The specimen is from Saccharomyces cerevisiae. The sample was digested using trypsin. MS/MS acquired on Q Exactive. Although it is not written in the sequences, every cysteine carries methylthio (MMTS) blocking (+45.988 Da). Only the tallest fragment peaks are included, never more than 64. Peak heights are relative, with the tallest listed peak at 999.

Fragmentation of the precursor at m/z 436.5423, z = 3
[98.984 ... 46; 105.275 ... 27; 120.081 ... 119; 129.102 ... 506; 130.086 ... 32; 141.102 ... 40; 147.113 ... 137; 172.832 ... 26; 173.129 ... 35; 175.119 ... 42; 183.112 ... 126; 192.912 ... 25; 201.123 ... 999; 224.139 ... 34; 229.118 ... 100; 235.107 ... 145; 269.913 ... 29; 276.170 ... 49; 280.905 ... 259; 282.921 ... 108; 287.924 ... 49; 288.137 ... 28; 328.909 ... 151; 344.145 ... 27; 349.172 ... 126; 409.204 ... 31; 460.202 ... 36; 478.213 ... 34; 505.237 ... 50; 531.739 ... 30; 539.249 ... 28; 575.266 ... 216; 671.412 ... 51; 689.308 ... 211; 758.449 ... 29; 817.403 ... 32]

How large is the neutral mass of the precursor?
Result 1306.605 Da; calc: (m/z − 1.00728) × 3.

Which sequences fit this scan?
DLDFKNPESDK [confident]

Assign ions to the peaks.
immonium F (120.081), y_1-H2O (129.102), y_1-NH3 (130.086), y_1 (147.113), a_2 (201.123), b_2 (229.118), internal FK (276.170), y_5^2 (288.137), b_3 (344.145), y_3 (349.172), y_7^2 (409.204), y_4-H2O (460.202), y_4 (478.213), internal DFKN (505.237), y_9-NH3^2 (531.739), y_5 (575.266), y_6 (689.308), y_7 (817.403)

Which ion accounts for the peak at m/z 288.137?
You are looking at y_5^2 at m/z 288.137, which corresponds to the last 5 residues (PESDK), charge 2+.

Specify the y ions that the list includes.
y1, y3, y4, y5, y6 and y7.

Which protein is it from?
Enolase 2 (ENO2, P00925), residues 260 to 270.

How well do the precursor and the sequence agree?
Calculated m/z 436.5420 implies an error of +0.7 ppm.